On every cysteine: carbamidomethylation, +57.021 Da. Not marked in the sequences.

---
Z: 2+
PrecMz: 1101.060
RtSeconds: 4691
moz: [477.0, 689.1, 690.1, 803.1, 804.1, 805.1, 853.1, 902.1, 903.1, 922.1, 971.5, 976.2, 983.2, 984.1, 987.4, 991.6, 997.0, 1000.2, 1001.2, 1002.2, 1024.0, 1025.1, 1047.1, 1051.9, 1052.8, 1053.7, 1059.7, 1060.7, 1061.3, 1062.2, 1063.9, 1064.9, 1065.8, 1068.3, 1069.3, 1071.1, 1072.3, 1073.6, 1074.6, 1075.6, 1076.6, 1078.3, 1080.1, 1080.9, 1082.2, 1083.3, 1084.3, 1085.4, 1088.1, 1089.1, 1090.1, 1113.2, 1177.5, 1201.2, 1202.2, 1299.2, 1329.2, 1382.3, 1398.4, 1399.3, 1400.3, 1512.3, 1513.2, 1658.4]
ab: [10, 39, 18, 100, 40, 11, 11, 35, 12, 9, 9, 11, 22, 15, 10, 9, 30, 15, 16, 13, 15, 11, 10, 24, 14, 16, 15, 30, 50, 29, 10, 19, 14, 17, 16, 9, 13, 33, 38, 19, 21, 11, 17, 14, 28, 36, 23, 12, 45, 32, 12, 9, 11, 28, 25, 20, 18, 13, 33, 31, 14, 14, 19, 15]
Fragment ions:
- 477.0: y(4)
- 689.1: y(6)
- 803.1: y(7)
- 902.1: y(8)
- 1088.1: y(9)
- 1201.2: y(10)
- 1000.2: b(9)
- 1113.2: b(10)
- 1299.2: b(11)
- 1398.4: b(12)
- 1512.3: b(13)
- 1071.1: y(9)-NH3
- 983.2: b(9)-NH3
- 690.1: y(6) 13C
- 804.1: y(7) 13C
- 903.1: y(8) 13C
- 984.1: b(9)-NH3 13C
- 1089.1: y(9) 13C
- 1202.2: y(10) 13C
- 1399.3: b(12) 13C
Proposed peptides:
1. M(ox)LAVLDNNILWVNPDCGLK (probable)
Mods: oxidation on M1
Matched intensity: 41%
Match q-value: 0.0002
Residues the ladder does not order: M1-I9, P14-D15, C16-K19

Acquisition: Digestion enzyme: trypsin. Tandem mass spectra were obtained by CID. MS2 resolution: low (0.5 m/z tolerance).